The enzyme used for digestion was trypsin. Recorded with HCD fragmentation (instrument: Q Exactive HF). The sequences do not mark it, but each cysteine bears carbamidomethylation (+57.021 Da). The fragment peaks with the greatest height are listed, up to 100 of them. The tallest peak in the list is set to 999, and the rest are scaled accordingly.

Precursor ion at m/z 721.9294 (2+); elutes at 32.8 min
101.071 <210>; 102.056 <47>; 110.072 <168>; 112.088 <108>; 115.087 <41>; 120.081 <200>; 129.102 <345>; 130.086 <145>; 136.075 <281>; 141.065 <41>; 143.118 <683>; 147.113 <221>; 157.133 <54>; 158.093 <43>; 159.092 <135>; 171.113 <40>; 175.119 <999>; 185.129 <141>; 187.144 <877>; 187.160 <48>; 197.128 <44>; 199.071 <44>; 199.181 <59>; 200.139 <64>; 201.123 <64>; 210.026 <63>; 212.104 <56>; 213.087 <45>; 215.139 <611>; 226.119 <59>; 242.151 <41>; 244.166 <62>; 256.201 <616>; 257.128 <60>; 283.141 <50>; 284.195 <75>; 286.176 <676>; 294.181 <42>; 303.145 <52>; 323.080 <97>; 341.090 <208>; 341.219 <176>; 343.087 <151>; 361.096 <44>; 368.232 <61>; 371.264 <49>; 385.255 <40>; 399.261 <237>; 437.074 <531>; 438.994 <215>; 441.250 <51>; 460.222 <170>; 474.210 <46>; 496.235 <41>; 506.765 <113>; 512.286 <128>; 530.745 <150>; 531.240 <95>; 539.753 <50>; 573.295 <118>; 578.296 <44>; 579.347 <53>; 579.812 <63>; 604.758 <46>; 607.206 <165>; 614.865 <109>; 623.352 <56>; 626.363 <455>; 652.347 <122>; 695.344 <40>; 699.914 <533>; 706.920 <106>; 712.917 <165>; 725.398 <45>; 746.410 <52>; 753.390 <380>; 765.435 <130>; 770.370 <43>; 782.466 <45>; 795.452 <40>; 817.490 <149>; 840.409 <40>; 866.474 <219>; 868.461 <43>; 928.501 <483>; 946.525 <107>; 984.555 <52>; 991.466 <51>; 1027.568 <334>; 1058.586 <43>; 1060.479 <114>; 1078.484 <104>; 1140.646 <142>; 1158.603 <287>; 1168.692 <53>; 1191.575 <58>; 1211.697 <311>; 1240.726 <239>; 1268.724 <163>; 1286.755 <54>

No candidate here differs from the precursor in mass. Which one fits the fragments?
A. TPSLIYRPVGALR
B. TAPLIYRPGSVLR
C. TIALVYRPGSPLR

Option C, TIALVYRPGSPLR.

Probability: 99%
Explained peaks:
175.119 y1
385.255 y3
626.363 y6
782.466 y7
579.347 y10(2+)
614.865 y11(2+)
215.139 b2
286.176 b3
399.261 b4
817.490 b7
1058.586 b10
1268.724 b12
158.093 y1-17
368.232 y3-17
512.286 y5-17
765.435 y7-17
928.501 y8-17
1027.568 y9-17
1140.646 y10-17
1211.697 y11-17
197.128 b2-18
187.144 a2
371.264 a4
712.917 parent-18(2+)
157.133 internal-IA-28
185.129 internal-IA
284.195 internal-ALV
112.088 imm. R-17
136.075 imm. Y